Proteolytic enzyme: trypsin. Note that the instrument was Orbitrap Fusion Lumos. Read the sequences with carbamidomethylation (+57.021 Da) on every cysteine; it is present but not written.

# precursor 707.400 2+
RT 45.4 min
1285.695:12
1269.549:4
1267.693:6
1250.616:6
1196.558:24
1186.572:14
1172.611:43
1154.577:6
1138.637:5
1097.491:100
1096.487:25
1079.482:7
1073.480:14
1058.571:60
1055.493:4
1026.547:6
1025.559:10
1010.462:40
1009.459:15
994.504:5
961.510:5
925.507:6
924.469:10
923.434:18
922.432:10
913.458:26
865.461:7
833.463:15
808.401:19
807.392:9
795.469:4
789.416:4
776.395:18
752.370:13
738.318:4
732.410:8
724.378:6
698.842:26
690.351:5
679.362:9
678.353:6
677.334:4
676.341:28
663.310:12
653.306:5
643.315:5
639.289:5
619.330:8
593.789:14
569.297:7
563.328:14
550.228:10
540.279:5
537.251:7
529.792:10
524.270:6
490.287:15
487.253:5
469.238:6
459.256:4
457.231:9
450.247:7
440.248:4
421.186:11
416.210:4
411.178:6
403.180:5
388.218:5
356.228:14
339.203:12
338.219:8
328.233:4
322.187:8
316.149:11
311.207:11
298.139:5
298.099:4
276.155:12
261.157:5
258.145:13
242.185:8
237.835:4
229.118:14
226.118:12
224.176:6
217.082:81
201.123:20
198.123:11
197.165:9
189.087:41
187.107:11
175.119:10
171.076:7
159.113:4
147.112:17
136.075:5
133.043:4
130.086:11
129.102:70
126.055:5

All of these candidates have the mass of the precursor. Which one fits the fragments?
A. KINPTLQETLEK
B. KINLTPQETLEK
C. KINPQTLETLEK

C = KINPQTLETLEK. Ion types: b and y; matched: 15 for A, 14 for B and 17 for C.

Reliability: very high, 99%
Peak annotations:
ion	m/z
y1-H2O	129.102
y1-NH3	130.086
y1	147.112
b2-H2O	224.176
b2	242.185
y2-H2O	258.145
y2	276.155
a3	328.233
b3-H2O	338.219
b3-NH3	339.203
b3	356.228
internal PQTL	440.248
y4	490.287
y9 2+	529.792
b5-H2O	563.328
y5	619.330
y6	732.410
b7	795.469
y7	833.463
y8	961.510
b9	1025.559
y9	1058.571
b10	1138.637
y10	1172.611
b11	1267.693
y11	1285.695